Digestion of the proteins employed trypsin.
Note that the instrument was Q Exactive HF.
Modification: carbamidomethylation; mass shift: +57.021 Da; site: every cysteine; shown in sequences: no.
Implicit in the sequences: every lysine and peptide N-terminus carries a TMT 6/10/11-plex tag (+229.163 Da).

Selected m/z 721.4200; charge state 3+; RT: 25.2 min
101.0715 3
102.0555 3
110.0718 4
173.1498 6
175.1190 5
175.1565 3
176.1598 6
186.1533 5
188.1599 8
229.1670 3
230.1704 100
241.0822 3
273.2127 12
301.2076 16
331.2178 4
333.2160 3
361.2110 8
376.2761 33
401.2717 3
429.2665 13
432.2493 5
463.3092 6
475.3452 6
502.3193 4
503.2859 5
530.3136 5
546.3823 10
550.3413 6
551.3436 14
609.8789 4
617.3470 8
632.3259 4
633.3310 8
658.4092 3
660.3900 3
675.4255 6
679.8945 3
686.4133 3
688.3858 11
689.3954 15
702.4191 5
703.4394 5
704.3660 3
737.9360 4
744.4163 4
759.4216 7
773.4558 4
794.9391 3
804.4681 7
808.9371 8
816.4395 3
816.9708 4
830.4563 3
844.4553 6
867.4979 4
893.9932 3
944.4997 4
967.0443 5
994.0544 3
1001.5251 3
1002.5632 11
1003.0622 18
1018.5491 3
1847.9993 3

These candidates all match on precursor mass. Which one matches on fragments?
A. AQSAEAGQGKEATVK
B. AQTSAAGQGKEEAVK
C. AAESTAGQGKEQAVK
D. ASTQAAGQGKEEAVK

B
b and y ions matched to peaks: 7 for A, 25 for B, 7 for C and 21 for D.

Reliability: near certain
Peak labels:
- immonium Q, 101.0715
- immonium E, 102.0555
- whole tag, 230.1704
- a1, 273.2127
- b1, 301.2076
- y1, 376.2761
- a2, 401.2717
- b2, 429.2665
- y2, 475.3452
- a3, 502.3193
- b3, 530.3136
- y3, 546.3823
- y7^2, 609.8789
- b4, 617.3470
- a5, 660.3900
- y4, 675.4255
- b10^2, 679.8945
- b5, 688.3858
- y9^2, 702.4191
- y10^2, 737.9360
- b11^2, 744.4163
- b6, 759.4216
- y11^2, 773.4558
- y5, 804.4681
- b12^2, 808.9371
- b7, 816.4395
- y12^2, 816.9708
- b13^2, 844.4553
- y13^2, 867.4979
- b14^2, 893.9932
- b8, 944.4997
- b9, 1001.5251